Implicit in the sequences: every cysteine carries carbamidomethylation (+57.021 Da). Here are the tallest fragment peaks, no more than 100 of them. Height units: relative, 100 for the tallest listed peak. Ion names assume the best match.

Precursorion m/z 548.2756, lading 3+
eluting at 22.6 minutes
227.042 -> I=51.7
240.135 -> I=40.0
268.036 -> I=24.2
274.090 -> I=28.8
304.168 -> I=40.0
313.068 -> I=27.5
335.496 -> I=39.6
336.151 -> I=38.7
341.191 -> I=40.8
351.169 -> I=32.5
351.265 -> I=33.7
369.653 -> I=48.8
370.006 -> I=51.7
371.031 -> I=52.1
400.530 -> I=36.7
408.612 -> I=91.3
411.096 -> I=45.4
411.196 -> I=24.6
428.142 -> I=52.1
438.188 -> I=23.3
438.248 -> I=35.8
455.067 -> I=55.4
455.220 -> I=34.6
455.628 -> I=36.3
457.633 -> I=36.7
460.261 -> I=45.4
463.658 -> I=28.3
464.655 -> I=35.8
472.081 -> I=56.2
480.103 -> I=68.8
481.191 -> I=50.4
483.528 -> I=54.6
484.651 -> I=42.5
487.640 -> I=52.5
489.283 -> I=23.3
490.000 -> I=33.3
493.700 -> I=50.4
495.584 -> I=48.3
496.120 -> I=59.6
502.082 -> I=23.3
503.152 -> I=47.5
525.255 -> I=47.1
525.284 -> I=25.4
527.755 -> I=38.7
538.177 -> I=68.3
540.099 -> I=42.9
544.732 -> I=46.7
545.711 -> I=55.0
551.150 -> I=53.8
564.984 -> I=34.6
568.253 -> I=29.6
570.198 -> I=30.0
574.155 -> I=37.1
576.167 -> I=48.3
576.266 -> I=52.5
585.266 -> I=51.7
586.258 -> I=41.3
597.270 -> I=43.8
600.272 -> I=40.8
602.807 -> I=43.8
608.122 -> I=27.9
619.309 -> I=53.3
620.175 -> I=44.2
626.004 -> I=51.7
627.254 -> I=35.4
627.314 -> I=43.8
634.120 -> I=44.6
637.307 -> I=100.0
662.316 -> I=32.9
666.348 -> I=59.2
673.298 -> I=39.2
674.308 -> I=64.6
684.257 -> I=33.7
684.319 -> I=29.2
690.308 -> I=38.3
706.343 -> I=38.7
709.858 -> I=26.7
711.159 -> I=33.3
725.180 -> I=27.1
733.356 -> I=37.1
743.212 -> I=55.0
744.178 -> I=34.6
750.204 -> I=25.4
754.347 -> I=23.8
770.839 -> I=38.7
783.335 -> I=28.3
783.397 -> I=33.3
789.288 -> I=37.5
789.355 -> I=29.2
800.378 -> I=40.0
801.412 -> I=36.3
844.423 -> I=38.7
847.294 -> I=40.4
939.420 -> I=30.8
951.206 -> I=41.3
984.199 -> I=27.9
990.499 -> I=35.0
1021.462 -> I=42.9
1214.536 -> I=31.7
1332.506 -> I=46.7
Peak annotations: 341.191 -> y3 | 438.188 -> b4-NH3 | 438.248 -> y4 | 455.220 -> b4 | 525.284 -> y5 | 585.266 -> b5-NH3 | 990.499 -> b8
Call: KPDNFQLFQSPHGK
Chance of being right: 0.40
Observed mass: 1641.805 Da

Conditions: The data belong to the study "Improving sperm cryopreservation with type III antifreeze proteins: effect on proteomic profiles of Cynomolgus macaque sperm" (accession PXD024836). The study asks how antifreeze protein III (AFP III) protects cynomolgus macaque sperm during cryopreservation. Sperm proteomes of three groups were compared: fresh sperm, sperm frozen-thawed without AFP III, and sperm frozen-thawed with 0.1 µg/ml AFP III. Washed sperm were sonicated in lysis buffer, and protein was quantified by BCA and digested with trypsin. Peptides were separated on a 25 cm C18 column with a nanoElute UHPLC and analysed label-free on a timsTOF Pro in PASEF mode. For digestion, trypsin was used. Acquisition was done on timsTOF Pro.